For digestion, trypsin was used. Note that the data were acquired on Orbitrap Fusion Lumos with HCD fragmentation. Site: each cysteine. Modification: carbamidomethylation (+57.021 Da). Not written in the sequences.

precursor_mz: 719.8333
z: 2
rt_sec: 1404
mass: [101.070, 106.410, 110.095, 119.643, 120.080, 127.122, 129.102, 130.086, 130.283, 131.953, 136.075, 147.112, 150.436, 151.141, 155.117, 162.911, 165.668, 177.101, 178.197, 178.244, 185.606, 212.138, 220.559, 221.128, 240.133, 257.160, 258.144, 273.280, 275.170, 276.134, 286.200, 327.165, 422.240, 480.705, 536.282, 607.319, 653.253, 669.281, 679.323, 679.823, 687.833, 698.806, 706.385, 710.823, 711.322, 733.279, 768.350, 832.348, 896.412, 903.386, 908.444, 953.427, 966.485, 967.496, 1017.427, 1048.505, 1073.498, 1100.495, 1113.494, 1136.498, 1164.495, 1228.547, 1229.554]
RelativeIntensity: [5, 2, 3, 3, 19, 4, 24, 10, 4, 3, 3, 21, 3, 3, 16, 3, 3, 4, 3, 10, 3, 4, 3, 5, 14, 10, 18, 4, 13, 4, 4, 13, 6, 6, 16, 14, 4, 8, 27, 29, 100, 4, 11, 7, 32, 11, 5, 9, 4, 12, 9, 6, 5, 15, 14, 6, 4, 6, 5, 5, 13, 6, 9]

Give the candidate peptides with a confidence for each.
1) [Delta:H(2)C(2)]-KGDGM[Oxidation]SDVAGGFQK, 85%

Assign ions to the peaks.
147.112 y(1)
275.170 y(2)
422.240 y(3)
536.282 y(5)
607.319 y(6)
706.385 y(7)
908.444 y(9)
155.117 b(1)
212.138 b(2)
327.165 b(3)
733.279 b(7)
832.348 b(8)
903.386 b(9)
480.705 b(10)^2
1017.427 b(11)
1164.495 b(12)
129.102 y(1)-18
130.086 y(1)-17
257.160 y(2)-18
258.144 y(2)-17
1048.505 y(11)-64
669.281 b(7)-64
768.350 b(8)-64
896.412 b(10)-64
953.427 b(11)-64
1100.495 b(12)-64
1228.547 b(13)-64
127.122 a(1)
1136.498 a(12)
687.833 precursor-64^2
710.823 precursor-18^2
711.322 precursor-17^2
276.134 FQ internal
101.070 imm(Q)
120.080 imm(F)
1229.554 b(13)-64+i

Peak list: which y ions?
y1, y2, y3, y5, y6, y7 and y9.

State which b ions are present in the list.
b1, b2, b3, b7, b8, b9, b10, b11 and b12.

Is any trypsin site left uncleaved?
Cleavage was missed after K1, for a total of 1.

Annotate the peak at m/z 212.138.
The signal at m/z 212.138 is annotated b(2): the first 2 residues (KG), charge 1+.